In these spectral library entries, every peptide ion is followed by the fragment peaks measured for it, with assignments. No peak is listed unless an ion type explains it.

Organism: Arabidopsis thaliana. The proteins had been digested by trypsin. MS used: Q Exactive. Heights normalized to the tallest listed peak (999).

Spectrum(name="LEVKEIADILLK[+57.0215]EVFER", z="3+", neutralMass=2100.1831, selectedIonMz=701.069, data=[(451.2321, 157, "y3"), (489.2733, 95, "y7++"), (550.3007, 368, "y4"), (602.3600, 209, "y9++"), (620.3567, 421, "y15+++"), (659.8704, 91, "y10++"), (679.3433, 908, "y5"), (695.3874, 309, "y11++"), (712.4286, 62, "b6"), (751.9277, 281, "y12++"), (783.4637, 91, "b7"), (807.4355, 660, "y13-H2O++"), (816.4510, 729, "y13++"), (864.4537, 921, "y6"), (880.5018, 999, "y14++"), (898.4864, 445, "b8"), (930.0370, 499, "y15++"), (955.5113, 534, "b16-NH3++"), (977.5422, 673, "y7"), (1011.5805, 398, "b9"), (1090.6263, 689, "y8"), (1203.7206, 168, "y9")])
Assignment confidence: strong